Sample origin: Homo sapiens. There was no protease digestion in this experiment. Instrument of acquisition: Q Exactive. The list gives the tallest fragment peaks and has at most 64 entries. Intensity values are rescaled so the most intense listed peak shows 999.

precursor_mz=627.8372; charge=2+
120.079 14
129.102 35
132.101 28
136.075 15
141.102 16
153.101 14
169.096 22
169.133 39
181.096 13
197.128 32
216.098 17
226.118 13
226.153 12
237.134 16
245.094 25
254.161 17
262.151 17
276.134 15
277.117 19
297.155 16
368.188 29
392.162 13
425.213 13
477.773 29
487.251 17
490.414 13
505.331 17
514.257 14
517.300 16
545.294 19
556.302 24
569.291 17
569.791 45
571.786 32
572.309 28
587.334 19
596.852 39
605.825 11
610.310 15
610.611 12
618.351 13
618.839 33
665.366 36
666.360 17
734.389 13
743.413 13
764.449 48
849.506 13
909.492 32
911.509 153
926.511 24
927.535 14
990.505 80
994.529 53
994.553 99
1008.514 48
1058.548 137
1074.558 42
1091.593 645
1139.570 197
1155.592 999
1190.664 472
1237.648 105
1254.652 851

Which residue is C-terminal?
Phenylalanine, symbol F.

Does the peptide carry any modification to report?
Yes. Modification entry: oxidation on M3.

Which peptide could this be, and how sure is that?
1. VPM(+15.99)FVRKSQF (99%)

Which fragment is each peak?
m/z 120.079: Imm-F
m/z 169.133: a2
m/z 197.128: b2
m/z 276.134: y2-H2O
m/z 277.117: y2-NH3
m/z 392.162: internal-PM(+15.99)F
m/z 545.294: b9 2+
m/z 569.291: y9-H2O 2+
m/z 569.791: y9-NH3 2+
m/z 618.839: precursor-H2O 2+
m/z 665.366: y5
m/z 764.449: y6
m/z 911.509: y7
m/z 1058.548: y8
m/z 1091.593: y9-CH4SO
m/z 1155.592: y9

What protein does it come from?
NADPH--cytochrome P450 reductase (POR, P16435), residues 509 to 518.

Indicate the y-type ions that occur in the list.
y5, y6, y7, y8 and y9.

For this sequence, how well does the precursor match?
With a calculated m/z of 627.8368, the error comes to +0.6 ppm.

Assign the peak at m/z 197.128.
Ion b2 is the peak at m/z 197.128: the first 2 residues (VP), charge 1+.